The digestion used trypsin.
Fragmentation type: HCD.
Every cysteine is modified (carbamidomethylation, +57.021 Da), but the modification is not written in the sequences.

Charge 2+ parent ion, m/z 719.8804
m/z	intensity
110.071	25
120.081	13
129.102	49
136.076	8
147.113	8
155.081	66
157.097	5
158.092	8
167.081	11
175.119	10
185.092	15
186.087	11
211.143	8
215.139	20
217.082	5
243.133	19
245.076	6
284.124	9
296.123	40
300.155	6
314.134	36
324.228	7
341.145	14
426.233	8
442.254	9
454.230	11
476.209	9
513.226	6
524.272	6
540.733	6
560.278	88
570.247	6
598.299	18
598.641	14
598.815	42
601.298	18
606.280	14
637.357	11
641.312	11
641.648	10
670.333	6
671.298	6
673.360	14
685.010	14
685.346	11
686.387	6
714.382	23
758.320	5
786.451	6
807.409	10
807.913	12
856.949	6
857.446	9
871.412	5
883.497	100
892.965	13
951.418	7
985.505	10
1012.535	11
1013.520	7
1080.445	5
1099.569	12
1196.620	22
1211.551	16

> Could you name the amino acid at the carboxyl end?
R = arginine.

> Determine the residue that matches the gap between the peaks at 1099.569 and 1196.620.
Spacing 97.051 -> proline (P), residue mass 97.053.

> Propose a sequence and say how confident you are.
1) LEPSEPLLPGGSSR	confident, 99%

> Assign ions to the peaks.
y1-NH3 at 158.09 | y1 at 175.12 | a2 at 215.14 | b2 at 243.13 | internal EPS-H2O at 296.12 | internal EPS at 314.13 | internal PLL at 324.23 | y9^2+ at 442.25 | internal PSEPL at 524.27 | y6 at 560.28 | y12^2+ at 598.82 | internal PSEPLL at 637.36 | y7 at 673.36 | y8 at 786.45 | y9 at 883.50 | y10 at 1012.54 | y11 at 1099.57 | y12 at 1196.62

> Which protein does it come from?
Rho guanine nucleotide exchange factor 16 (Arhgef16, Q3U5C8), residues 566 to 579.

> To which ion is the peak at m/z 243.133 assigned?
mz=243.133; ion=b2; description=the first 2 residues (LE), charge 1+